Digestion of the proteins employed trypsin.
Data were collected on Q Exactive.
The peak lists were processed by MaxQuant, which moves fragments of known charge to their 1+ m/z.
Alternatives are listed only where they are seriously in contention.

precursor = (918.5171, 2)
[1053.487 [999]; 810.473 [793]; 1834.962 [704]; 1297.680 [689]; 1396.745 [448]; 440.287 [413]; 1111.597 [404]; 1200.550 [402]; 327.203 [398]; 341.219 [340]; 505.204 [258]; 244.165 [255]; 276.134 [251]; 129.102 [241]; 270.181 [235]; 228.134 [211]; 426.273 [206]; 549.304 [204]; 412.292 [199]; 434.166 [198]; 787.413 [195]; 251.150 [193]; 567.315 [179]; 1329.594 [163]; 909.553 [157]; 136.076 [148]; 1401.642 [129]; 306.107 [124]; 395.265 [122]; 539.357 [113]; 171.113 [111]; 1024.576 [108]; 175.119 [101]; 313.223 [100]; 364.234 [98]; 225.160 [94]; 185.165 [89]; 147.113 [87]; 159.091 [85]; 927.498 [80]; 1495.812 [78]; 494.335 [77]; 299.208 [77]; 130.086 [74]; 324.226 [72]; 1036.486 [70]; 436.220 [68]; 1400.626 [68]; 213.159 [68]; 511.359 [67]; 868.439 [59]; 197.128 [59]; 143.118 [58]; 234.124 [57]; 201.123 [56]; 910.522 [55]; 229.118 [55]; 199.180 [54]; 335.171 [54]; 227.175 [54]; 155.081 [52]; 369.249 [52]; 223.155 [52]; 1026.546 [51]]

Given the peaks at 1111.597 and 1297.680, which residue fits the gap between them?
The separation is 186.083, consistent with tryptophan (W) at residue mass 186.079.

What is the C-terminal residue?
Lysine [K].

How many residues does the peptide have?
Residue count: 18.

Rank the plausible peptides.
IGVAVVWSDVPGPTTIPK (0.99)

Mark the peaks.
810.47: y8; 1297.68: y12; 1396.75: y13; 440.29: b5; 1111.60: y11; 327.20: internal GVAV; 341.22: b4; 244.17: y2; 129.10: y1-H2O; 270.18: b3; 228.13: internal GVA; 412.29: a5; 567.32: internal PGPTTI; 909.55: y9; 539.36: b6; 171.11: b2; 1024.58: y10; 313.22: a4; 147.11: y1; 159.09: imm(W); 927.50: b9; 1495.81: y14; 130.09: y1-NH3; 511.36: a6; 143.12: a2; 369.25: internal VAVV

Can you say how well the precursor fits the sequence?
A theoretical m/z of 918.5169 puts the error at +0.2 ppm.

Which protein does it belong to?
Protein-glucosylgalactosylhydroxylysine glucosidase (NEMVEDRAFT_v1g21500, A7S9D0), residues 165 to 182.